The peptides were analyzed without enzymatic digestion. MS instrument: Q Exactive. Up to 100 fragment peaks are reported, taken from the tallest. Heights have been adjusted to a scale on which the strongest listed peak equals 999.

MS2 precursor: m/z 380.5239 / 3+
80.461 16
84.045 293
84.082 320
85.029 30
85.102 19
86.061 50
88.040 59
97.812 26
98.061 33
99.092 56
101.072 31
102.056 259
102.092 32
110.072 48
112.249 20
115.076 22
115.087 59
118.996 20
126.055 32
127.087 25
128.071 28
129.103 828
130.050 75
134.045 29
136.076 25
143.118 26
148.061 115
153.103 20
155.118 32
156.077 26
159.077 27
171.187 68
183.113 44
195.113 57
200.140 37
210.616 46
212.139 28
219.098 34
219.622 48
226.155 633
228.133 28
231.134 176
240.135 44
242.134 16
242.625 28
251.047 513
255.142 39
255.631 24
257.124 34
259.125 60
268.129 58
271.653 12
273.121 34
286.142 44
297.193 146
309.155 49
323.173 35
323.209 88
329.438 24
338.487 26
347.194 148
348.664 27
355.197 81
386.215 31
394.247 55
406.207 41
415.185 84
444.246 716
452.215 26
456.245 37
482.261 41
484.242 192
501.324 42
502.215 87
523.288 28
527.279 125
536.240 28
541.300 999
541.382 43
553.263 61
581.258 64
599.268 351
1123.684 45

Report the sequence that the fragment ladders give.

The neutral mass is 1138.550 Da for the 3+ precursor at m/z 380.5239.

Stepping through the y ions from the C-terminus, beginning from water plus a proton (19.018):
y1 148.061: +129.043 = E
y2 219.098: +71.037 = A
y3 347.194: +128.096 = K
y4 444.246: +97.052 = P
y5 541.300: +97.054 = P
The whole peptide (MH+) lies 598.26 above the last y ion, matching residues not identified by this step

b ladder, read from the N-terminal end, beginning with a proton (1.007):
b2 226.155: +225.148 = a gap (could be K + P, in either order)
b3 355.197: +129.042 = E
b4 484.242: +129.045 = E
b5 599.268: +115.026 = D

Result: <225.148>EEDPPKAE, incomplete where a mass is shown.

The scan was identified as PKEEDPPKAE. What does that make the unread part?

225.148 = PK (calculated 225.148)
The whole peptide comes to 1138.551 Da, against 1138.550 measured.

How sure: 0.99
Fragment annotation: {"immonium E-H2O": 84.045, "immonium K-NH3": 84.082, "immonium D": 88.040, "immonium E": 102.056, "y1-H2O": 130.050, "y1": 148.061, "int(PP)": 195.113, "int(KA)": 200.140, "y2": 219.098, "b2": 226.155, "b4^2": 242.625, "int(PKA)": 297.193, "int(PPK)": 323.209, "y3": 347.194, "b6^2": 348.664, "b3": 355.197, "int(PPKA)": 394.247, "y4": 444.246, "a4": 456.245, "b4": 484.242, "int(KEED)": 502.215, "y5-H2O": 523.288, "y5": 541.300, "b5-H2O": 581.258, "b5": 599.268}